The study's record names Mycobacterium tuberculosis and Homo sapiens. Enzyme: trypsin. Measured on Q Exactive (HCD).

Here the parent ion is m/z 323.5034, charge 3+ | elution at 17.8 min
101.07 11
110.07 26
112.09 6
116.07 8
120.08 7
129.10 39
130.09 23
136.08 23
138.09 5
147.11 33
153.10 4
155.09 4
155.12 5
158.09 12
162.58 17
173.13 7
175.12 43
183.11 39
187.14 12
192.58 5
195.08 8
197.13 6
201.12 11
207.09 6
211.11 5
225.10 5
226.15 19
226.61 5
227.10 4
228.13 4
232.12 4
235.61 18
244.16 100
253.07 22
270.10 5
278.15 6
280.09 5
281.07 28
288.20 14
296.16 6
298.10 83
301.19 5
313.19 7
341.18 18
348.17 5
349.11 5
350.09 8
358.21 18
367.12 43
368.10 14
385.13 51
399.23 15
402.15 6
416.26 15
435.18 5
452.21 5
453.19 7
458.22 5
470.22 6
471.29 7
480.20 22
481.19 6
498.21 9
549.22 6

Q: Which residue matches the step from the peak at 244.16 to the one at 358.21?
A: The residue matching the gap of 114.05 is asparagine (N), residue mass 114.04.

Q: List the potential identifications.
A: C(cam)HSIINPK
ID confidence: 99%
Close rivals: none close

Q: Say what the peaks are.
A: {"110.07": "imm H", "129.10": "y1-H2O+", "130.09": "y1-NH3+", "147.11": "y1+", "173.13": "internal-SI-CO", "183.11": "internal-SI-H2O", "201.12": "internal-SI", "207.09": "internal-HS-H2O", "225.10": "internal-HS", "226.15": "y2-H2O+", "228.13": "internal-IN", "244.16": "y2+", "270.10": "a2+", "280.09": "b2-H2O+", "298.10": "b2+", "341.18": "y3-NH3+", "358.21": "y3+", "367.12": "b3-H2O+", "385.13": "b3+", "470.22": "a4+", "471.29": "y4+", "480.20": "b4-H2O+", "498.21": "b4+"}

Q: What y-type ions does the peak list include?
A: y1, y2, y3 and y4.

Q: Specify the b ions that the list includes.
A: b2, b3 and b4.